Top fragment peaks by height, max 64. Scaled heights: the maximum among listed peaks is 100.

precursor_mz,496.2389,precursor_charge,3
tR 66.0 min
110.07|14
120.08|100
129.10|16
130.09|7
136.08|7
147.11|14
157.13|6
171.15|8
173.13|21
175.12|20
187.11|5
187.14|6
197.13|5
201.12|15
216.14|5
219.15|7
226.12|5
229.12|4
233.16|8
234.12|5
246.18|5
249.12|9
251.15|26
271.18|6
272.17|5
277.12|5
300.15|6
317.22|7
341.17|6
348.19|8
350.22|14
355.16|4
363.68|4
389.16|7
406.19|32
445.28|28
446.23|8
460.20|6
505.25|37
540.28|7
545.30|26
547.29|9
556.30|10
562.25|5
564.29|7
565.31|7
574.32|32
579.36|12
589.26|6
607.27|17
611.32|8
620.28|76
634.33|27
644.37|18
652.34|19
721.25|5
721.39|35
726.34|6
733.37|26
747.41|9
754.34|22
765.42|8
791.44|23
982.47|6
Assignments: 175.12 y1, 406.19 y3, 505.25 y4, 620.28 y5, 733.37 y6, 216.14 b2, 460.20 b4, 607.27 b5, 754.34 b6, 389.16 y3-NH3, 589.26 b5-H2O, 726.34 a6, 120.08 imm(F)
Peptide: SKEDFFLDVC(cam)AR
Certainty: high, 99%
Modifications: carbamidomethylation on C10
Monoisotopic mass: 1485.6922 Da
Precursor mass error: +1.8 ppm
Matched intensity: 39%
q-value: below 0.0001
Source protein: Signal peptidase (TGME49_214090, S8EZH5)
Measured neutral mass: 1485.695 Da
Order not fixed by the main ion series: S1-K2, E3-D4, C10-A11
Likely also present: LHVGSASLFEGAGLK, charge 3, m/z 495.94; its peaks: 147.11 y1, 251.15 b2, 317.22 y3, 350.22 b3, 445.28 y5, 565.31 b6, 574.32 y6, 652.34 b7, 721.39 y7, 765.42 b8

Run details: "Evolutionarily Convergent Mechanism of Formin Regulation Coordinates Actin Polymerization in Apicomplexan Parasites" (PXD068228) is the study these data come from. The sample under study is from Toxoplasma gondii ME49. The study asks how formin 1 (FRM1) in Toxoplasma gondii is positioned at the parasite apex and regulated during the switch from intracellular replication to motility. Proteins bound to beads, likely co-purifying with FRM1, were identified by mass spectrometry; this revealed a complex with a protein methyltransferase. Sample details: strain: ME49; extract: in-gel tryptic digest. Cleaved with trypsin. What were the spectra measured on? Orbitrap Eclipse.